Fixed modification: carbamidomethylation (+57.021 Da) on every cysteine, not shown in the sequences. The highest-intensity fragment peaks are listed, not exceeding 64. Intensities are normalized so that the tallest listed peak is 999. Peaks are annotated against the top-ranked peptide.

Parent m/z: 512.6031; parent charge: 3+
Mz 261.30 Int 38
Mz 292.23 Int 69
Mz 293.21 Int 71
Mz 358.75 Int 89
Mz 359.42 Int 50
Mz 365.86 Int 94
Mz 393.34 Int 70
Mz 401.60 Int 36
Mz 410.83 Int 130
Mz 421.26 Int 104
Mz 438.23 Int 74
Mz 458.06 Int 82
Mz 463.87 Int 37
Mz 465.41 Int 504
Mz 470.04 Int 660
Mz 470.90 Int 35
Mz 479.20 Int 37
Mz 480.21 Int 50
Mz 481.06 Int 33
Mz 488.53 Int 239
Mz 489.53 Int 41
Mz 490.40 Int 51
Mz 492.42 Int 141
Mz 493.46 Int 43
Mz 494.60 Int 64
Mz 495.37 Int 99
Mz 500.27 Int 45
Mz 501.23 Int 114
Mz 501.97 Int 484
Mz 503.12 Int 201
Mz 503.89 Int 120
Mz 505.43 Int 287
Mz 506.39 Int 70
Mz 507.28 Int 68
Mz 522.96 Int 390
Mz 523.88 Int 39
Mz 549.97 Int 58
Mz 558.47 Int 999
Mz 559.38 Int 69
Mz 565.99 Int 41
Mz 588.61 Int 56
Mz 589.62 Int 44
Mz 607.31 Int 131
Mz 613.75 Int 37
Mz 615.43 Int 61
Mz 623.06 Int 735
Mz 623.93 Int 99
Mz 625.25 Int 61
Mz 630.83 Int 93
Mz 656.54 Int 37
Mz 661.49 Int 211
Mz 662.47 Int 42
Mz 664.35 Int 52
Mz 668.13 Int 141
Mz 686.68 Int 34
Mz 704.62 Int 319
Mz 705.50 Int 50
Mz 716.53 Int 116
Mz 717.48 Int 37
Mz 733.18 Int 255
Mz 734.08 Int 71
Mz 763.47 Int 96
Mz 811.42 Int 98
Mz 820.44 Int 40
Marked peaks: 716.53: y6, 465.41: y8^2, 522.96: y9^2, 558.47: y10^2, 623.06: y11^2, 704.62: y12^2, 470.04: y12^3, 733.18: y13^2, 292.23: b3, 421.26: b4, 492.42: b5, 607.31: b6, 664.35: b7, 820.44: b8, 410.83: b8^2, 493.46: b5 iso1, 717.48: y6 iso1
Assignment: AGYEADGRPLFIAR
Est. probability: 99%
Other candidates: none
Modified residues: none
Precursor mass error: -1.1 ppm
Cleavages seen: 8 of 13

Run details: This sample is of Magallana gigas origin. Conditions of this sample: material: gill mitochondria; extract: phosphoprotein-enriched mitochondrial proteins. The protease used was trypsin. The peptide ions were fragmented by CID. The fragment scans are low resolution (about ±0.5 m/z).